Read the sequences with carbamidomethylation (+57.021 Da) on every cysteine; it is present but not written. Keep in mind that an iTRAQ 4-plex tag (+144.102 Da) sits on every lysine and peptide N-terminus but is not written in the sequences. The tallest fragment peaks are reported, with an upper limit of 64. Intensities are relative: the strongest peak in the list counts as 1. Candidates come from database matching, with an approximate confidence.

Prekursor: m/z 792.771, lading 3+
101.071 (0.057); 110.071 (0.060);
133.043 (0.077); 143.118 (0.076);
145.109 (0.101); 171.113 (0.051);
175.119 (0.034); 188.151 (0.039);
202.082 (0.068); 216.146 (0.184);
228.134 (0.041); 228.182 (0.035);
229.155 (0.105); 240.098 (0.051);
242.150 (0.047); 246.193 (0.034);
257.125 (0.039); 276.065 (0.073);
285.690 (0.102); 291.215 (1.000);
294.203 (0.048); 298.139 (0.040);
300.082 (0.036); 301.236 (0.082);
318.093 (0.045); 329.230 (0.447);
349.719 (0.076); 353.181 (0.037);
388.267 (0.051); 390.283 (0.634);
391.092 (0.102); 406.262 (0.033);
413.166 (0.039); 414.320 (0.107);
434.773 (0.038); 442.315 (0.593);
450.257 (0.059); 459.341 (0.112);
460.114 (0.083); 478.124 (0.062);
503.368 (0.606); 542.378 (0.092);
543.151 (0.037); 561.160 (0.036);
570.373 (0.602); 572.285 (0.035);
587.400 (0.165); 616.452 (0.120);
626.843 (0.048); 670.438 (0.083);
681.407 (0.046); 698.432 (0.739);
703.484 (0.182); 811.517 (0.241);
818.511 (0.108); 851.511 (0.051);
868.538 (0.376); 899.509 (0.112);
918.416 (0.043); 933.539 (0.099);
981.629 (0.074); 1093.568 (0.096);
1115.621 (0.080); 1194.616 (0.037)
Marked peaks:
ion	m/z
Imm-Q	101.071
Imm-C(cam)	133.043
int LG-CO	143.118
cleaved tag	145.109
int LG	171.113
a1	188.151
int NS	202.082
b1	216.146
int LN	228.134
int LQ	242.150
int QQ	257.125
int CD	276.065
y1	291.215
int DDS-H2O	300.082
a2	301.236
int DDS	318.093
b2	329.230
y2	390.283
int CDD	391.092
a3	414.320
b3	442.315
int CDDS	478.124
y3	503.368
a4	542.378
b4	570.373
y4	616.452
a5	670.438
b5-NH3	681.407
b5	698.432
y5	703.484
b6	811.517
y6	818.511
b7-NH3	851.511
b7	868.538
y7	933.539
b8	981.629
y8	1093.568
y9	1194.616
Interpretation: AILQQLGLNSTCDDSILVK
Match confidence: 99%
Other possibilities: nothing close
Modified residues: only the fixed ones
Chemical formula: C97[13C]6H178N26[15N]2O33S
Calculated mass: 2375.2974 Da
Share of listed intensity explained: 83%
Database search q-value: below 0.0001
Source protein: Hexokinase-1 (Hk1, P17710)
Organism: Mus musculus
Order taken from the database: N9-S10

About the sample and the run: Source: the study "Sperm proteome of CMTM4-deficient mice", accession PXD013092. The sample comes from Mus musculus. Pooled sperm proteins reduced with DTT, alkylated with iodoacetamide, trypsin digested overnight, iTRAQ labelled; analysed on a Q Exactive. The sample: material: sperm; itraq mix: Cmtm4 knockout and wild type. Protein digestion was performed with trypsin. Spectrometer: Q Exactive.